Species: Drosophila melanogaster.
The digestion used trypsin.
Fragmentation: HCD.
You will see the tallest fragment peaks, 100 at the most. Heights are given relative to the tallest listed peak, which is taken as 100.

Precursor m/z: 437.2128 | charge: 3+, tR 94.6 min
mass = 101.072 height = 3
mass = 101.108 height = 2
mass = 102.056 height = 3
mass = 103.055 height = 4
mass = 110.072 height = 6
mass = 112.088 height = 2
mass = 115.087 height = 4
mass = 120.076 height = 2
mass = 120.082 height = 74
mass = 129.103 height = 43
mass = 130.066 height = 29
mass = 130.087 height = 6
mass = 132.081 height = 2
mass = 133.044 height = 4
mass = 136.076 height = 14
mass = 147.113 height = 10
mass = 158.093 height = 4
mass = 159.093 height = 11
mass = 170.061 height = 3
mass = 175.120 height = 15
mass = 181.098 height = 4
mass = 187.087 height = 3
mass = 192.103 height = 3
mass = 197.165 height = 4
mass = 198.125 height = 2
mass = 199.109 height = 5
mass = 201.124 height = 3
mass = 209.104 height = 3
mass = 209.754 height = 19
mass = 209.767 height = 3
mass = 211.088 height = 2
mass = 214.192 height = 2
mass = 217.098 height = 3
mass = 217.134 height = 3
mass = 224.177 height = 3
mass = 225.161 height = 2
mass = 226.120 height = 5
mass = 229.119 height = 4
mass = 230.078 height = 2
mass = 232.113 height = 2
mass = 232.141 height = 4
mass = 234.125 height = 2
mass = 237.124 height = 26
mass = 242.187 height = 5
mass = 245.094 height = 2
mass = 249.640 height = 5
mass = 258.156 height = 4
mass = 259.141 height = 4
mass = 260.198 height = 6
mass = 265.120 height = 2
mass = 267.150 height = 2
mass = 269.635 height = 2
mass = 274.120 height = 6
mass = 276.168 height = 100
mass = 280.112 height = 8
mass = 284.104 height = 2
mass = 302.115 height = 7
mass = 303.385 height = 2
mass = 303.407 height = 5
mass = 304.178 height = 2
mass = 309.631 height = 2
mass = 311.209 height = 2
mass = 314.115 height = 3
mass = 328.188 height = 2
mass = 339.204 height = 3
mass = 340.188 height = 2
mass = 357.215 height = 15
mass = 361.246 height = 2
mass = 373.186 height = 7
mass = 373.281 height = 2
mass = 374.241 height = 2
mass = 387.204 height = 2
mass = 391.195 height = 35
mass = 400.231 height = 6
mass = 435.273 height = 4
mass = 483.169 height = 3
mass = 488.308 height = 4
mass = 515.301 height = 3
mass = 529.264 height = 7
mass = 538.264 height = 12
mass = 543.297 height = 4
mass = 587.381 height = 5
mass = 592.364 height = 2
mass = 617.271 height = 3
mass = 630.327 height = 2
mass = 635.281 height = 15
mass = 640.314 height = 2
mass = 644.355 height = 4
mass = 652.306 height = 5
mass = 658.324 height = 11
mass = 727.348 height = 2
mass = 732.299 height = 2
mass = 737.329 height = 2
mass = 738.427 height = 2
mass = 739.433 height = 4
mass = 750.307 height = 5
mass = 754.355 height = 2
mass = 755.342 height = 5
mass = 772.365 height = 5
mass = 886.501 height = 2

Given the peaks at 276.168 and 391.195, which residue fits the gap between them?
The spacing comes out at 115.027. That corresponds to aspartate (D), residue mass 115.027.

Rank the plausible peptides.
#1 KLDWDNFDTR | 99%

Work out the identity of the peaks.
175.120 [y1], 276.168 [y2], 391.195 [y3], 538.264 [y4], 269.635 [y4^2], 652.306 [y5], 242.187 [b2], 357.215 [b3], 543.297 [b4], 658.324 [b5], 772.365 [b6], 158.093 [y1-17], 258.156 [y2-18], 259.141 [y2-17], 373.186 [y3-18], 635.281 [y5-17], 750.307 [y6-17], 224.177 [b2-18], 225.161 [b2-17], 339.204 [b3-18], 340.188 [b3-17], 640.314 [b5-18], 754.355 [b6-18], 755.342 [b6-17], 101.108 [a1], 214.192 [a2], 515.301 [a4], 630.327 [a5], 201.124 [int LD-28], 229.119 [int LD], 230.078 [int DN], 274.120 [int DW-28], 302.115 [int DW], 112.088 [imm R-17], 120.082 [imm F], 159.093 [imm W]

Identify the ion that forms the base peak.
m/z 276.168 is labelled y2, which refers to the last 2 residues (TR), charge 1+.